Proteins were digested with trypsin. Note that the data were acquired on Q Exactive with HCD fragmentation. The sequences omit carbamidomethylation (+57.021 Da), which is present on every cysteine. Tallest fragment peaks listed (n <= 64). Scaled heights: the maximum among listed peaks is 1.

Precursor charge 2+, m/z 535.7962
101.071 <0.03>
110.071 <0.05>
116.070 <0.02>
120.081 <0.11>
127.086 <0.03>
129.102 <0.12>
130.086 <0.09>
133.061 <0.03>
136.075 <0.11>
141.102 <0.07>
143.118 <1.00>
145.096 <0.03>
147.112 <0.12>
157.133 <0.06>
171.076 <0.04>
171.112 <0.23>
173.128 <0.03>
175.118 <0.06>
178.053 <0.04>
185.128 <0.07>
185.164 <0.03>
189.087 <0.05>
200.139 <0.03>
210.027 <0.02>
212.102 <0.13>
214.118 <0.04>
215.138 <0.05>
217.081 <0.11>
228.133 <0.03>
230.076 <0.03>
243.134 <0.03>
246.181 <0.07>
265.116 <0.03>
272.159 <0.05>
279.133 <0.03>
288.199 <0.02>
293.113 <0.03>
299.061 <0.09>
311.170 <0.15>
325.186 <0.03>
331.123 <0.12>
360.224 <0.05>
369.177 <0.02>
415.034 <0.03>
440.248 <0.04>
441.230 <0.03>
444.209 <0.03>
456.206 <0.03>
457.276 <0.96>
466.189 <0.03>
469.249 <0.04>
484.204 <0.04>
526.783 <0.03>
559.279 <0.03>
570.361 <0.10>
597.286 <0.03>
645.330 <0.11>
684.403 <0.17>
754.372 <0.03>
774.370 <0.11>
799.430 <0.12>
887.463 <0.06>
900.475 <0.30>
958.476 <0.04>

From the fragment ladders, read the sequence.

The precursor at m/z 535.7962 with charge 2+ has a neutral mass of 1069.578 Da.

From the C-terminus, the y series, with water plus one proton (19.018) as its origin:
y1 147.112: +128.094 = K
y2 246.181: +99.069 = V
y3 360.224: +114.043 = N
y4 457.276: +97.052 = P
y5 570.361: +113.085 = L/I
y6 684.403: +114.042 = N
y7 799.430: +115.027 = D
y8 900.475: +101.045 = T
Spacing between the final y ion and MH+: 170.11 = a gap that fits A + V, or G + L/I (order open)

b ladder (N-terminus first), start = proton (1.007):
b2 171.112: +170.105 = a gap that fits A + V, or G + L/I (order open)
b3 272.159: +101.047 = T

Together the steps give (170.105 Da)TDNLPNVK, with each open stretch written as its mass. Mass does not tell L from I, so L stands for either.

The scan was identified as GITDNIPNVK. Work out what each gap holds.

170.105 Da is GI, whose residues add up to 170.106.
Whole peptide: calculated 1069.577 Da, measured 1069.578.

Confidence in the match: secure
Interpreted peaks:
129.102 → y1-H2O
130.086 → y1-NH3
143.118 → a2
147.112 → y1
171.112 → b2
189.087 → int(TD-CO)
200.139 → int(NI-CO)
212.102 → int(PN)
214.118 → int(NV)
215.138 → int(IT)
217.081 → int(TD)
228.133 → int(NI)
230.076 → int(DN)
246.181 → y2
272.159 → b3
311.170 → int(PNV)
325.186 → int(NIP)
331.123 → int(TDN)
360.224 → y3
369.177 → b4-H2O
440.248 → y4-NH3
444.209 → int(ITDN)
457.276 → y4
484.204 → b5-NH3
570.361 → y5
597.286 → b6-NH3
684.403 → y6
799.430 → y7
900.475 → y8